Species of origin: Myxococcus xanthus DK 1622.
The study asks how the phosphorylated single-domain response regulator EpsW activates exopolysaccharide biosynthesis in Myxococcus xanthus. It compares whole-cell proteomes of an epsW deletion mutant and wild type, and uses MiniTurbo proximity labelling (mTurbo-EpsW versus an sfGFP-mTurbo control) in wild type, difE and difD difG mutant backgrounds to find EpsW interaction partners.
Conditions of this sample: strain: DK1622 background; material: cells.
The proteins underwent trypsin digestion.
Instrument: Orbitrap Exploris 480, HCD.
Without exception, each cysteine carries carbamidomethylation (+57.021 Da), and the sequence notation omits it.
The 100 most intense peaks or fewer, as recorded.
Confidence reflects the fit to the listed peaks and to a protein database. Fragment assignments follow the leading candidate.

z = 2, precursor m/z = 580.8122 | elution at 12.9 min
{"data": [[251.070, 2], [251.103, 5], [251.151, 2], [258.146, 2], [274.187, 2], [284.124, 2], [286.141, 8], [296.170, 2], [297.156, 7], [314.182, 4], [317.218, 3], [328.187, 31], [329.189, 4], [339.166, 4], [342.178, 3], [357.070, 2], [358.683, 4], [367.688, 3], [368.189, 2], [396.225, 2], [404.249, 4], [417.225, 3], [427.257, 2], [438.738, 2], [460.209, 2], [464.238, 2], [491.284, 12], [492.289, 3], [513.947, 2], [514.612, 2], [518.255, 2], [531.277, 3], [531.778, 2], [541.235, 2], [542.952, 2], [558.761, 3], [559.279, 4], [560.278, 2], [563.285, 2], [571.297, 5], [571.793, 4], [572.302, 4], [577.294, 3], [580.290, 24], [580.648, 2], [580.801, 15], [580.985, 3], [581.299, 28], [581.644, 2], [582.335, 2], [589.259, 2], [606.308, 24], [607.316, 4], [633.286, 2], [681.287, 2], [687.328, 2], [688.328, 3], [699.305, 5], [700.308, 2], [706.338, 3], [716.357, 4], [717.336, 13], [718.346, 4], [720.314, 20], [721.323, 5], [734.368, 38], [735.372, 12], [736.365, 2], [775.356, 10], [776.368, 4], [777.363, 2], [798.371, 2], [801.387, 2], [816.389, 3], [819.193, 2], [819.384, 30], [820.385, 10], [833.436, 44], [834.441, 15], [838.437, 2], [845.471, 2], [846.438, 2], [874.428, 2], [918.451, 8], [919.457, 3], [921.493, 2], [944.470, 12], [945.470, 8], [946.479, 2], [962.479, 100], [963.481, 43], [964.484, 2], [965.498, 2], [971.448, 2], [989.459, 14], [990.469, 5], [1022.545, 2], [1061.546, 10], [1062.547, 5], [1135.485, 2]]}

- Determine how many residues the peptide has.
  11 residues in total.

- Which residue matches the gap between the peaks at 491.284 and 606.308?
  That is a gap of 115.024, so it matches aspartate (D) (residue mass 115.027).

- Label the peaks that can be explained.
  258.146 int. SAV | 317.218 y3 | 328.187 b3 | 329.189 b3 13C | 358.683 y7-H2O++ | 367.688 y7++ | 368.189 y7++ 13C | 404.249 y4 | 417.225 y8++ | 427.257 b4 | 491.284 y5 | 492.289 y5 13C | 531.277 y10++ | 531.778 y10++ 13C | 606.308 y6 | 607.316 y6 13C | 716.357 y7-H2O | 717.336 y7-NH3 | 734.368 y7 | 735.372 y7 13C | 833.436 y8 | 834.441 y8 13C | 944.470 y9-H2O | 945.470 y9-H2O 13C | 946.479 y9-H2O 13C2 | 962.479 y9 | 963.481 y9 13C | 964.484 y9 13C2 | 1061.546 y10 | 1062.547 y10 13C

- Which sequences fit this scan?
  VVEVQDSSAVK (0.99)
Further peaks fit a co-eluting peptide: GNAVVSDDEVR, 2+, precursor 580.78. Ions: 274.187 y2 | 342.178 b4 | 518.255 y4 | 633.286 y5 | 720.314 y6 | 819.384 y7 | 918.451 y8